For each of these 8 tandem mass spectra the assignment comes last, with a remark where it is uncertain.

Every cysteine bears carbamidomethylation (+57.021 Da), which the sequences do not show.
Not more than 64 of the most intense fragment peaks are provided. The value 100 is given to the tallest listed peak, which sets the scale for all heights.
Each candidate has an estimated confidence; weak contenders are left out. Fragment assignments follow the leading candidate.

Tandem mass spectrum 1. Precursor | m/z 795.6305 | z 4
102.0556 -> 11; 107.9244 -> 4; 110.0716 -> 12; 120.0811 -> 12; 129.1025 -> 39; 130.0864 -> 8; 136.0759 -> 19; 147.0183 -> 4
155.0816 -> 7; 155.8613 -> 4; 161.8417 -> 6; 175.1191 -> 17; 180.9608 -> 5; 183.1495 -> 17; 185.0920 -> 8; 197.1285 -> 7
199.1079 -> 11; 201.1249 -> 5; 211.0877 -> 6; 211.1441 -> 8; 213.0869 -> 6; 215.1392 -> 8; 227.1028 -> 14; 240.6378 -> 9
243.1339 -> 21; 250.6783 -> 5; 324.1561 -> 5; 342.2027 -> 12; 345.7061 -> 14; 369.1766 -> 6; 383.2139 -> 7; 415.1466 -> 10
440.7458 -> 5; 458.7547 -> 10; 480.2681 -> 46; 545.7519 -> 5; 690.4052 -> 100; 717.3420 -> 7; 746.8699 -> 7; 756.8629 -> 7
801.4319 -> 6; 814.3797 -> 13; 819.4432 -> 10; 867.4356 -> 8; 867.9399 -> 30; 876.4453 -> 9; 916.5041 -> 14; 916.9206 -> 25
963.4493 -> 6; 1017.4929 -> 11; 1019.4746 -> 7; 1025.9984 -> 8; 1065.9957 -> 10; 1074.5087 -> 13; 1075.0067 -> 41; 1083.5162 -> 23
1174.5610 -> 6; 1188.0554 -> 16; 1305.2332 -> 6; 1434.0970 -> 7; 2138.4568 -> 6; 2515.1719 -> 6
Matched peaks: -
Interpretation: unknown

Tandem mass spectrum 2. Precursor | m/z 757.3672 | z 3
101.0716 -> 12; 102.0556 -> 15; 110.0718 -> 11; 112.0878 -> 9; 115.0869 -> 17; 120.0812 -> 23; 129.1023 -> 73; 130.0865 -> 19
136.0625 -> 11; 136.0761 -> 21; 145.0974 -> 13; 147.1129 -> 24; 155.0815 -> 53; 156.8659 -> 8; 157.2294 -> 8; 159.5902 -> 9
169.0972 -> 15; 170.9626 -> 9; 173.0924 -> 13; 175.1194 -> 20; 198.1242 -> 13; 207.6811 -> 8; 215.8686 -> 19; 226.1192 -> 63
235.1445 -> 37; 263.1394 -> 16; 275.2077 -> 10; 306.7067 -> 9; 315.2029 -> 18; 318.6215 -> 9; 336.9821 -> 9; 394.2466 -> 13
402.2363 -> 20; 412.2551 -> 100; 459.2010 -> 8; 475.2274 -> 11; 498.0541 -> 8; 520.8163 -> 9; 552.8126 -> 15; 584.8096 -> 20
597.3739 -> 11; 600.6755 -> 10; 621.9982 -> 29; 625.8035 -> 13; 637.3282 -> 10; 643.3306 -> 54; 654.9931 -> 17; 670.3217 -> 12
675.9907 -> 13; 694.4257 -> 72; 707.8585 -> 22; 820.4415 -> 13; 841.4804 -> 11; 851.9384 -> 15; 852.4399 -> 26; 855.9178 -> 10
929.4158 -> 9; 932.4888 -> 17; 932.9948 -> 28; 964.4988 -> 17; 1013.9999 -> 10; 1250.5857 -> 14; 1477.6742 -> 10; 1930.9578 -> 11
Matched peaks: -
Interpretation: unassigned

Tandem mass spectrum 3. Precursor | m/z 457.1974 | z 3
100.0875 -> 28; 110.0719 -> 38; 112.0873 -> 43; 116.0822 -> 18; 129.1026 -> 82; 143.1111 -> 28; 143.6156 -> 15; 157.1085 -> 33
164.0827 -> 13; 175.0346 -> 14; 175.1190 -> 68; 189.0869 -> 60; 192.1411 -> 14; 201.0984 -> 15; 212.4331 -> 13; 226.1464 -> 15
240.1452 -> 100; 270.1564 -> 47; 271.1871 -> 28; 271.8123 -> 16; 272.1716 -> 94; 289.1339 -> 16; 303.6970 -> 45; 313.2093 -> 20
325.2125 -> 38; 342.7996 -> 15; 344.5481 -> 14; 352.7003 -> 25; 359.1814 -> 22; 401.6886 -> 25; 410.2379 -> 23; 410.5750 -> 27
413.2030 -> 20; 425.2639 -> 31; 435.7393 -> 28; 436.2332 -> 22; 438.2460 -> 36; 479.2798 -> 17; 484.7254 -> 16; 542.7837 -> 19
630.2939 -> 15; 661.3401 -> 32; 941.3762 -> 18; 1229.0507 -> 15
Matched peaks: -
Interpretation: unassigned

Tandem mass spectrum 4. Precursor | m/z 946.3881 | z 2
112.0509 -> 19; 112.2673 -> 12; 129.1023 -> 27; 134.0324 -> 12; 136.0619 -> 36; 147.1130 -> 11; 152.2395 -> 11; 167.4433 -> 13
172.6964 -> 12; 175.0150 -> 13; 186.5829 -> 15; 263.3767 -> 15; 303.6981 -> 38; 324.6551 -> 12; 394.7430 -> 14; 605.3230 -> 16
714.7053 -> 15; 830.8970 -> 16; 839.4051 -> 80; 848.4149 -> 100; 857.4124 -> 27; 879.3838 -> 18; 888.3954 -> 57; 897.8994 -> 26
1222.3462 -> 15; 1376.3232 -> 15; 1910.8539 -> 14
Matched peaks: -
Interpretation: unassigned

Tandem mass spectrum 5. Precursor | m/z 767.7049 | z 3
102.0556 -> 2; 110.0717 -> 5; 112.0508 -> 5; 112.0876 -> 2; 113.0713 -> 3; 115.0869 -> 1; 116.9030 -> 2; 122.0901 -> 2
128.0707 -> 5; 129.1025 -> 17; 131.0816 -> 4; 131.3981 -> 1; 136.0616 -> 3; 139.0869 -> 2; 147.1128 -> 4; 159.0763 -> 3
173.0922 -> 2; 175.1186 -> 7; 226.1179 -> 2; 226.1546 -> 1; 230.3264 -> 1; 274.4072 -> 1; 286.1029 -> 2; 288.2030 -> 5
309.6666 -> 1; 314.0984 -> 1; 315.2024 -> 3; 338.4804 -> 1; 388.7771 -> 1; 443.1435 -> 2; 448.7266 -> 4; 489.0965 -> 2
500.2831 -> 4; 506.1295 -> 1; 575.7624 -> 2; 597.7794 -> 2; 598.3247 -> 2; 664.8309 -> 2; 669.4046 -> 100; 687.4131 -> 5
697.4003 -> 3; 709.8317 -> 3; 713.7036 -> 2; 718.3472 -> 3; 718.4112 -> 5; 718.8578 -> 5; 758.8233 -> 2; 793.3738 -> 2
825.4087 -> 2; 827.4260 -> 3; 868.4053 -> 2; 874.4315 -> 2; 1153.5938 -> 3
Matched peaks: -
Interpretation: none found

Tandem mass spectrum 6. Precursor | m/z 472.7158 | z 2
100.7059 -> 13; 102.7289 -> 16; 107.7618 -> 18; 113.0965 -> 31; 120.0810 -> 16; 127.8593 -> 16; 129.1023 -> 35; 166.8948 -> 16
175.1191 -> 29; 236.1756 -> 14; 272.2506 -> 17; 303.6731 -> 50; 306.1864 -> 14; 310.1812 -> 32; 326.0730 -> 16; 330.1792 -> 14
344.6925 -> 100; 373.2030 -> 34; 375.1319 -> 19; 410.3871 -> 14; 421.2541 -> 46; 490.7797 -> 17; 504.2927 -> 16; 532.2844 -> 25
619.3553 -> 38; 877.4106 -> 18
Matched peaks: -
Interpretation: not identified

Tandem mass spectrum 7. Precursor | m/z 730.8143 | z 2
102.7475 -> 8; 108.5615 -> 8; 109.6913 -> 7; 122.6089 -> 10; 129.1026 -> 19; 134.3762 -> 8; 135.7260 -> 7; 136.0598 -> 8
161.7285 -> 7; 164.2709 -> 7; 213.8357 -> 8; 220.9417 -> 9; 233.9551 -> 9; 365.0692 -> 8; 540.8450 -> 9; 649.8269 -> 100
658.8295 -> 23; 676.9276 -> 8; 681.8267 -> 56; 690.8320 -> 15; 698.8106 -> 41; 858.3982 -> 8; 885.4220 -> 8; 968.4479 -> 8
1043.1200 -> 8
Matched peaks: -
Interpretation: no peptide assigned

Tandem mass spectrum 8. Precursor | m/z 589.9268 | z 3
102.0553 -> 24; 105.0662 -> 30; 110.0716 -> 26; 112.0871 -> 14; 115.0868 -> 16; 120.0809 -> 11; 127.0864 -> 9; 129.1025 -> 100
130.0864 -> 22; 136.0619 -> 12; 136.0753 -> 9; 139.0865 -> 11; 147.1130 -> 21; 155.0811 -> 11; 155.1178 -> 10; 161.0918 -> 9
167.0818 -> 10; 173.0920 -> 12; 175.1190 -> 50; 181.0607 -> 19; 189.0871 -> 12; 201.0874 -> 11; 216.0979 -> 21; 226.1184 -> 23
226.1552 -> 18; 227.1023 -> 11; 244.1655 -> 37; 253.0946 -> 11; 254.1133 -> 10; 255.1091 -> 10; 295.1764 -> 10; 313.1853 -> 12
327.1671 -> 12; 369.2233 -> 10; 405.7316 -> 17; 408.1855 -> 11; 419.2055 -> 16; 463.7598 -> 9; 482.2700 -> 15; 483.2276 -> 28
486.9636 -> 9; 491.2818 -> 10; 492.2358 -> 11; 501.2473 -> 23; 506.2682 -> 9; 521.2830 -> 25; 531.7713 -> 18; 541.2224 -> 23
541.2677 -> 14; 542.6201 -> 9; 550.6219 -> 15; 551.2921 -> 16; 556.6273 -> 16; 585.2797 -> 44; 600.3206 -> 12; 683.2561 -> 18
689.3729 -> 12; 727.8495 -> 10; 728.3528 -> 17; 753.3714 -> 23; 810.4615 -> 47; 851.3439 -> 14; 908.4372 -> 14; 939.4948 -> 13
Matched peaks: -
Interpretation: none found

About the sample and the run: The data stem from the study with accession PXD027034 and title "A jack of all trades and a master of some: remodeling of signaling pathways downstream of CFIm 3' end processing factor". Sample from Homo sapiens. Data were collected on Q Exactive HF.